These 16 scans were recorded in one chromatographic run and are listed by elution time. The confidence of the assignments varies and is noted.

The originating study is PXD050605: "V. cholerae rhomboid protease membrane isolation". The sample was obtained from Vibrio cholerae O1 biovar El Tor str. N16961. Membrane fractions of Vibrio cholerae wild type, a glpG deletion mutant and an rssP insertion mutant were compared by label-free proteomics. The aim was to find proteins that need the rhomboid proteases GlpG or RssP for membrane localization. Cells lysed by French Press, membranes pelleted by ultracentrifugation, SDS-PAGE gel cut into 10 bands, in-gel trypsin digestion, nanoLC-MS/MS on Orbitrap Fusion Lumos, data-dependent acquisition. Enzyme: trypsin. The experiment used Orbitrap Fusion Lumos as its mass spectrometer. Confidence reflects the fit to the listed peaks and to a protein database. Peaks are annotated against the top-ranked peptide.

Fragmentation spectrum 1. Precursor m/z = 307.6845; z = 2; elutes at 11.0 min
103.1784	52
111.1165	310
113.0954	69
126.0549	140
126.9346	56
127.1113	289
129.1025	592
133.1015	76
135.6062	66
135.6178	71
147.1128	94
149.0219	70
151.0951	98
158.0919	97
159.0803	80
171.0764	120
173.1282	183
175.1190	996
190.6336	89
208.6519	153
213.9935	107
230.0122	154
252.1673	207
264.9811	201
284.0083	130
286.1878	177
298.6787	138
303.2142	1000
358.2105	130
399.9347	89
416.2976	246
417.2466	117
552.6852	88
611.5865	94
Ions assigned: no ion series assigned
Peptide call: no confident match
Neutral mass: 613.354 Da

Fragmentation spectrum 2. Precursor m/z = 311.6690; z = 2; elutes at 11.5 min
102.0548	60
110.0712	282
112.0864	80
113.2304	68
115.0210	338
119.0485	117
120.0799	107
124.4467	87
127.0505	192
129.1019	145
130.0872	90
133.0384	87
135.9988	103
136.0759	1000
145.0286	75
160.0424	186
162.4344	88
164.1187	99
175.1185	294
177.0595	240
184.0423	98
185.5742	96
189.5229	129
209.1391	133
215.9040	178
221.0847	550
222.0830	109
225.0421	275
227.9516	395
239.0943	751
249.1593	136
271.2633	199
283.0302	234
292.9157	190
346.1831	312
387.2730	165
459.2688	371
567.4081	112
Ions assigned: no ion series assigned
Peptide call: no confident match
Neutral mass: 621.323 Da

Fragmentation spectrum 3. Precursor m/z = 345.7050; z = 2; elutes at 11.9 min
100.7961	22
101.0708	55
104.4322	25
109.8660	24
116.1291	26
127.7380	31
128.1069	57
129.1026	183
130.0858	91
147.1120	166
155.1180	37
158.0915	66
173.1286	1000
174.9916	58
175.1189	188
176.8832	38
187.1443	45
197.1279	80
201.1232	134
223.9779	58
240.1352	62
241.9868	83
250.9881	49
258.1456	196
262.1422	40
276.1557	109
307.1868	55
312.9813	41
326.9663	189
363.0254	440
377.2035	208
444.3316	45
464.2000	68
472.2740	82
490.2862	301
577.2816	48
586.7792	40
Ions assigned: no ion series assigned
Peptide call: unknown
Neutral mass: 689.395 Da

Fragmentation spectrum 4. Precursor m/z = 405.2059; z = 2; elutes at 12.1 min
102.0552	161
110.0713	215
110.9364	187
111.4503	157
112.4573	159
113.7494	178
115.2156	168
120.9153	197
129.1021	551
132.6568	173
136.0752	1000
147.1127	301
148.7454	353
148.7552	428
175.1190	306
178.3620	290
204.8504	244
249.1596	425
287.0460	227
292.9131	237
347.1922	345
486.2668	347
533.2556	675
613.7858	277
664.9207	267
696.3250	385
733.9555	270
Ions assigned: y1 +K 147.1127, y3 +AE 347.1922, y5 +AD 533.2556, y6 +Y 696.3250, y1-H2O 129.1021, a2 249.1596, immonium E 102.0552, immonium Y 136.0752
Peptide call: LYADAEK
Probability correct: 0.80
Neutral mass: 808.397 Da

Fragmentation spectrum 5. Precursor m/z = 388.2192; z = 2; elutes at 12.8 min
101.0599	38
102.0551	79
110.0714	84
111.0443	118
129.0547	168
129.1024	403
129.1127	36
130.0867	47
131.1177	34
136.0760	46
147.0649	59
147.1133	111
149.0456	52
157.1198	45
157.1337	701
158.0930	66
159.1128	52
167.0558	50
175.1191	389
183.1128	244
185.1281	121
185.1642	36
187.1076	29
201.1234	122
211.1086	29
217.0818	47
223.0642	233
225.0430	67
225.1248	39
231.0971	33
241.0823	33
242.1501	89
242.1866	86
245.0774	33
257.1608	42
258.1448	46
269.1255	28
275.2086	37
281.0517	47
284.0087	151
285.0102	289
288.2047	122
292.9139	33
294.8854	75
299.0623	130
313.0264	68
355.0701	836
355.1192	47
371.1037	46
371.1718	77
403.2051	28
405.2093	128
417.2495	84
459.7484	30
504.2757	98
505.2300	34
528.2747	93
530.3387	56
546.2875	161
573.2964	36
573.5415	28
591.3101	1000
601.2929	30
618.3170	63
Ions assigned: y1 +R 175.1191, y3 +TE 405.2093, y4 +V 504.2757, y5 +S 591.3101, b2 +AI 185.1281, y1-NH3 158.0930, y5-H2O 573.2964, a2 157.1337, immonium E 102.0551, immonium R 129.1127
Peptide call: AISVTER
Probability correct: 0.40
Neutral mass: 774.424 Da

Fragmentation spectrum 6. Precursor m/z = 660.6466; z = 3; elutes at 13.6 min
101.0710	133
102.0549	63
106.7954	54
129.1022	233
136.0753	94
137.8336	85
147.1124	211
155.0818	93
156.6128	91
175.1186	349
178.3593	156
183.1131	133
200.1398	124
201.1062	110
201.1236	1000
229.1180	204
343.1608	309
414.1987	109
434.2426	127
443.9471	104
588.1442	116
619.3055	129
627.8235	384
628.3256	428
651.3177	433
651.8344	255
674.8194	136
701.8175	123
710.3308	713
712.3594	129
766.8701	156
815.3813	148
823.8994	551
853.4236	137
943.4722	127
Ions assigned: no ion series assigned
Peptide call: no reliable match
Neutral mass: 1978.918 Da

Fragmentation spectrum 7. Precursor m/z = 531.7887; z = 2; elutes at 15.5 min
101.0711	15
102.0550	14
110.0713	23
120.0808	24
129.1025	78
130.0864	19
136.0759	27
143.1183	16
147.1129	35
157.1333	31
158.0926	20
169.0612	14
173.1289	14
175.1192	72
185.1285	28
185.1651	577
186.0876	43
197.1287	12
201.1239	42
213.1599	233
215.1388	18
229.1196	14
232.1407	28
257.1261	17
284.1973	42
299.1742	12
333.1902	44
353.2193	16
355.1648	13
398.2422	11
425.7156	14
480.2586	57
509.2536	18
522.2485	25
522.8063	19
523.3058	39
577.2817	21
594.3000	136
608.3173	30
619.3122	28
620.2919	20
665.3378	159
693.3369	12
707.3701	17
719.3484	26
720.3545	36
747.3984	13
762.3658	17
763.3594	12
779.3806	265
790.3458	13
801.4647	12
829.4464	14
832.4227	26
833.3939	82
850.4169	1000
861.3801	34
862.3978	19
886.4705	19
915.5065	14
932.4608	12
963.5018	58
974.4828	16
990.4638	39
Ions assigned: no ion series assigned
Peptide call: unknown
Neutral mass: 1061.563 Da

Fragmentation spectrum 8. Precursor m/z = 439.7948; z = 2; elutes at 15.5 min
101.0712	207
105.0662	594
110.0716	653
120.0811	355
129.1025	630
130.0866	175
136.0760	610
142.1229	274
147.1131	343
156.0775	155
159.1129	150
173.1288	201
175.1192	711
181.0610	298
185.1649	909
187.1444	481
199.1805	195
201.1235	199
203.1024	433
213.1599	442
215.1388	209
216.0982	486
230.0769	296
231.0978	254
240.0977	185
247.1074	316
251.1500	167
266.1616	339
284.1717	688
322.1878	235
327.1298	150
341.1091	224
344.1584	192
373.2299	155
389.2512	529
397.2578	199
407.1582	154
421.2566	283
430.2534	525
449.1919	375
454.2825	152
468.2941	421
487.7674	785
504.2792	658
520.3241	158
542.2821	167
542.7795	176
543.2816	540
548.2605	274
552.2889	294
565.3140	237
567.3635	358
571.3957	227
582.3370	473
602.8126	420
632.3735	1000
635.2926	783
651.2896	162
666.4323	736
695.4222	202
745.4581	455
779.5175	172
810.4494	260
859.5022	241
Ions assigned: y1 +K 147.1131, y4 +AHV 454.2825, y5 +L 567.3635, y6 +V 666.4323, y7 +L 779.5175, b2 +VL 213.1599, y1-H2O 129.1025, y1-NH3 130.0866, a2 185.1649, immonium H 110.0716
Peptide call: VLVLAHVK
Probability correct: 0.70
Also possible: VLVLAVHK - 0.10
The order of two neighbouring residues is in doubt.
Neutral mass: 877.575 Da

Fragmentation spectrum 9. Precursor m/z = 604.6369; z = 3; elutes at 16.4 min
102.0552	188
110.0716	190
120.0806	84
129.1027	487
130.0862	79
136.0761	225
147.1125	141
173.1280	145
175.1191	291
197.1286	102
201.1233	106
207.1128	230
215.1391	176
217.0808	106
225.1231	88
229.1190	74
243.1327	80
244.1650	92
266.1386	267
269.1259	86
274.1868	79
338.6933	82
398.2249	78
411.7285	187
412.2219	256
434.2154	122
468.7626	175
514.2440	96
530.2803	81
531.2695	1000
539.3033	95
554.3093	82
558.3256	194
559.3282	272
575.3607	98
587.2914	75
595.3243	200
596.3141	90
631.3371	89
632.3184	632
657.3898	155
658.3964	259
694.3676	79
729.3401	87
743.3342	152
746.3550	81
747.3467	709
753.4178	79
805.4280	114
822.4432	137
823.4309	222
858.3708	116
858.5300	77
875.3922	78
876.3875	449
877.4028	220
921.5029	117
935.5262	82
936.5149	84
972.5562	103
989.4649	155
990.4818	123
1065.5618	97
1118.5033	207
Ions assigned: no ion series assigned
Peptide call: none found
Neutral mass: 1810.889 Da
Seems to contain ions of: KINHTVELEDTPC[Carbamidomethyl]VR, 3+, precursor 604.31. Ions: y1 175.1191, y2 274.1868, y3 434.2154, y4 531.2695, y5 632.3184, y6 747.3467, b7 822.4432, y7 876.3875, b8 935.5262

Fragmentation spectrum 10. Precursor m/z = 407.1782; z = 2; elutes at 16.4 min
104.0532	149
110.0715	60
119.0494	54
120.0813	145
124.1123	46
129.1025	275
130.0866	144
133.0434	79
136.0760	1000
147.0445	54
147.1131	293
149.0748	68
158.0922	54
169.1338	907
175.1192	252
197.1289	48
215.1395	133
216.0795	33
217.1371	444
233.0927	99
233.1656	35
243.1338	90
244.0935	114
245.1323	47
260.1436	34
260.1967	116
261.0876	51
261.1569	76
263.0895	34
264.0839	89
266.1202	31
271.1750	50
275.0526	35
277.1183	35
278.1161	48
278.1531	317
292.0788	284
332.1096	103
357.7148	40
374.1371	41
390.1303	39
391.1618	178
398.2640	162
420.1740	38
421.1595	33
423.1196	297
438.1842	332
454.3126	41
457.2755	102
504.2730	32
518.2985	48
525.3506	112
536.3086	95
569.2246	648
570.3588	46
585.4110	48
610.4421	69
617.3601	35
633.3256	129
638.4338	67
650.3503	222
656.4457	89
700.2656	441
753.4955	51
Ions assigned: no ion series assigned
Peptide call: unidentified
Neutral mass: 812.342 Da

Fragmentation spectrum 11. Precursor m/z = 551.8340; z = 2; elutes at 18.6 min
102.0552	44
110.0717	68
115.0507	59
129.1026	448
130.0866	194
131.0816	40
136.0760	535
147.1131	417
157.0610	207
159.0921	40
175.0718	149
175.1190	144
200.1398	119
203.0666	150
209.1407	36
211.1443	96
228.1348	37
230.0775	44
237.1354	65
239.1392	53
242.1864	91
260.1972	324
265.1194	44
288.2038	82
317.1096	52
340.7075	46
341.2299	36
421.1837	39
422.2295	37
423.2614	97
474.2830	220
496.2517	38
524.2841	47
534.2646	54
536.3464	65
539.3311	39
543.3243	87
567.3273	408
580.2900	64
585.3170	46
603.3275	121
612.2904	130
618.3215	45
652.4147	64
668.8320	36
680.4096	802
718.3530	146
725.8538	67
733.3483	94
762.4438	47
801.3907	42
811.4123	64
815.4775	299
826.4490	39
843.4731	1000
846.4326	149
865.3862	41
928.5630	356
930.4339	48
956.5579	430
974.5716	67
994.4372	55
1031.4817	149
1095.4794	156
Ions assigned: no ion series assigned
Peptide call: none found
Neutral mass: 1101.653 Da
Seems to contain ions of: SDNLKTEM[Oxidation]DEWIR, 3+, precursor 551.59. Ions: y1 175.1190, b2 203.0666, y2 288.2038, b3 317.1096, y3 474.2830, y4 603.3275, y5 718.3530, y6 865.3862, y8 1095.4794

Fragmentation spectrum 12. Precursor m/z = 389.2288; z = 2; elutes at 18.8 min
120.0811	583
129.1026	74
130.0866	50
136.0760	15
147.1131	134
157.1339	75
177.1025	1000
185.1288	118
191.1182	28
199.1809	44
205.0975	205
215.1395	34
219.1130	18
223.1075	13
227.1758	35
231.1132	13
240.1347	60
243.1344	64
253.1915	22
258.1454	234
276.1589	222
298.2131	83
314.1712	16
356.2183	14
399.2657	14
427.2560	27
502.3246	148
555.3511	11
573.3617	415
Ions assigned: y1 +K 147.1131, y2 +E 276.1589, y4 +LI 502.3246, y5 +A 573.3617, b2 +GF 205.0975, y1-H2O 129.1026, y1-NH3 130.0866, y2-H2O 258.1454, y5-H2O 555.3511, a2 177.1025, int(AL-CO) 157.1339, int(AL) 185.1288, int(FA-CO) 191.1182, int(LI-CO) 199.1809, int(IE-CO) 215.1395, int(FA) 219.1130, int(LI) 227.1758, int(IE) 243.1344, int(ALI) 298.2131, int(LIE) 356.2183, int(ALIE) 427.2560, immonium F 120.0811
Peptide call: GFALIEK
Probability correct: 0.65
Neutral mass: 776.443 Da

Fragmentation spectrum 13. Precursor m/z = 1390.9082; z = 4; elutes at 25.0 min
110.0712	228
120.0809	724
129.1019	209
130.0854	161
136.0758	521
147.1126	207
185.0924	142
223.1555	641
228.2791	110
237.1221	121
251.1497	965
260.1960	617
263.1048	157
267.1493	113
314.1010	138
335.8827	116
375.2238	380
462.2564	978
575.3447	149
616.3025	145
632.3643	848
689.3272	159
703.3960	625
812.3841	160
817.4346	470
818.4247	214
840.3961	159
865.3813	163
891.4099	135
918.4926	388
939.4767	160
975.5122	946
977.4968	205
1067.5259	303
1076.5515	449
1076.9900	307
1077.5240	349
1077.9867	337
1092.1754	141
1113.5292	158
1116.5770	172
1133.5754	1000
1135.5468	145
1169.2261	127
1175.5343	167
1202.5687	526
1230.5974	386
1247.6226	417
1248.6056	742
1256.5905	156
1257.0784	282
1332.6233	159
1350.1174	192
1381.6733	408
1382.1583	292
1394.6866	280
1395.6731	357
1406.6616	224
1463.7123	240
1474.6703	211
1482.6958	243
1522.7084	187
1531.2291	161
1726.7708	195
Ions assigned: no ion series assigned
Peptide call: unassigned
Neutral mass: 5559.604 Da

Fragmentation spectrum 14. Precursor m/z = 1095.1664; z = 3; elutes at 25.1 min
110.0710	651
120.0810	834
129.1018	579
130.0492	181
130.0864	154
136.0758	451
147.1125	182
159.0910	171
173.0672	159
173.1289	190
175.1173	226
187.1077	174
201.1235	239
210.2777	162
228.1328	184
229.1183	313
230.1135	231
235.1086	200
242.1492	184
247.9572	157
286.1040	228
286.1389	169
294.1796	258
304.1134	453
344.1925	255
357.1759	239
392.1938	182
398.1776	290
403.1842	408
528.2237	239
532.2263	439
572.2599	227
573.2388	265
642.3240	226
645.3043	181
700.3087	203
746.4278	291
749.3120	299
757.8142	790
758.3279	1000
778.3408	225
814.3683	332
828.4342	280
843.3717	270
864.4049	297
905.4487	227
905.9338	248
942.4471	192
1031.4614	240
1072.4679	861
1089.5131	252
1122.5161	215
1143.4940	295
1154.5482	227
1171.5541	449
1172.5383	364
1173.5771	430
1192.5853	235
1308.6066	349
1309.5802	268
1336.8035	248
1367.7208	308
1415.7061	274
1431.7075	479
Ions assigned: no ion series assigned
Peptide call: no peptide assigned
Neutral mass: 3282.477 Da
Seems to contain ions of: STDVEINPWVFM[Oxidation]IAGGYKF, 2+, precursor 1095.53. Ions: y2 294.1796, b3 304.1134, b4 403.1842, b5 532.2263, y6 642.3240, b6 645.3043, y12 1431.7075

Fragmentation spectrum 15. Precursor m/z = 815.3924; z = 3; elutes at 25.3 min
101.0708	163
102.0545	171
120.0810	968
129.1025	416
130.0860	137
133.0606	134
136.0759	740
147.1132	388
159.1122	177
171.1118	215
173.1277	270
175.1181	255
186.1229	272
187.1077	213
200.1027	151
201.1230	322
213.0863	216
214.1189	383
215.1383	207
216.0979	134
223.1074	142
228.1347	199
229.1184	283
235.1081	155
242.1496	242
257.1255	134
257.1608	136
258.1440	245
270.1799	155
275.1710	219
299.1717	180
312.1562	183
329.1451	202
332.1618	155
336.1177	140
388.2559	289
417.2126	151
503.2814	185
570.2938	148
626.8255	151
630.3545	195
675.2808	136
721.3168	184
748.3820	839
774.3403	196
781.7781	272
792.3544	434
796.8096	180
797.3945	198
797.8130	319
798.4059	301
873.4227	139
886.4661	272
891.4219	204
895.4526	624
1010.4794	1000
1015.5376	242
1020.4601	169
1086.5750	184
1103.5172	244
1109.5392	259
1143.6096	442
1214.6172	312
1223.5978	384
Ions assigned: no ion series assigned
Peptide call: unidentified
Neutral mass: 2443.155 Da
Seems to contain ions of: VSYGDAQAVETVNVDFGSTDLQK, 3+, precursor 815.06. Ions: y1 147.1132, b2 187.1077, y2 275.1710, y3 388.2559, y4 503.2814, b7 721.3168, y7 748.3820, b8 792.3544, b9 891.4219, y8 895.4526, y9 1010.4794, b10 1020.4601, y11 1223.5978

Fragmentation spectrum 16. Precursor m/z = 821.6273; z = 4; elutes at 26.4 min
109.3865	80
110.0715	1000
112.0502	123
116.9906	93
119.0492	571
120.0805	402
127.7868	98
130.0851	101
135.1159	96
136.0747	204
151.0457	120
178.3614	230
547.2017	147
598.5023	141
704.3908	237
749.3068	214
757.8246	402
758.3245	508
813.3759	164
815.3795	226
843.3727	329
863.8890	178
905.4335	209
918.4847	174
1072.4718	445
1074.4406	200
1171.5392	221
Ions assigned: no ion series assigned
Peptide call: none found
Neutral mass: 3282.480 Da